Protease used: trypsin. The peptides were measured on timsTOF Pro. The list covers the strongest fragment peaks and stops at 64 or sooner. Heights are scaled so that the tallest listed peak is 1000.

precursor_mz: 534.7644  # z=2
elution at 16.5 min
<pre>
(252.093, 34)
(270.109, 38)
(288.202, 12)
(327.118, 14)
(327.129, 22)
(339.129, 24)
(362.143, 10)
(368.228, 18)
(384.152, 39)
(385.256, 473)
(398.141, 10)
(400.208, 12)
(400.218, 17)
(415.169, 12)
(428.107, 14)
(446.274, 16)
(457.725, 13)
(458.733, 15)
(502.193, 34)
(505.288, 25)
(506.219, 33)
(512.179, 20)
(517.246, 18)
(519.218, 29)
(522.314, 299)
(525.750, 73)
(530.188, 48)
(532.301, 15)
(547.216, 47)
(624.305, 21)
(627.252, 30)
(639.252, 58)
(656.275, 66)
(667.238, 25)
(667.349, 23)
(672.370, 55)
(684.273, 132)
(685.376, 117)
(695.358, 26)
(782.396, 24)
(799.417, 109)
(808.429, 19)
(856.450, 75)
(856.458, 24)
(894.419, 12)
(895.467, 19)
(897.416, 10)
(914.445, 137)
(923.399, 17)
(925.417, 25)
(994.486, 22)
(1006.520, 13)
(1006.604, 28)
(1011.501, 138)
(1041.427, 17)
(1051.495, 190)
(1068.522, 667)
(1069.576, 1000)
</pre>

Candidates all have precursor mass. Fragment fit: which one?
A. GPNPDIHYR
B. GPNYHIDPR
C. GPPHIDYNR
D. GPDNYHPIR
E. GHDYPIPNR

The answer is D, GPDNYHPIR. The b and y ions that match come to 4 for A, 4 for B, 4 for C, 14 for D and 2 for E.

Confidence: secure
Peak identities: {"b3-H2O": 252.09, "b3": 270.11, "y2": 288.20, "internal-PDN": 327.13, "y3-NH3": 368.23, "b4": 384.15, "y3": 385.26, "y6++": 400.22, "y7++": 457.73, "y4-NH3": 505.29, "a5": 519.22, "y4": 522.31, "precursor-H2O++": 525.75, "b5-NH3": 530.19, "b5": 547.22, "internal-PDNYH": 627.25, "a6": 656.28, "b6-NH3": 667.24, "b6": 684.27, "y5": 685.38, "y6-NH3": 782.40, "y6": 799.42, "b8": 894.42, "y7-NH3": 897.42, "y7": 914.45, "y8-NH3": 994.49, "y8": 1011.50, "precursor": 1068.52}
Probable second peptide in the scan: GRPSPEALSR (2+), giving y4 446.27, b6 624.31, y6 672.37, b8 808.43, y8 856.45, b9 895.47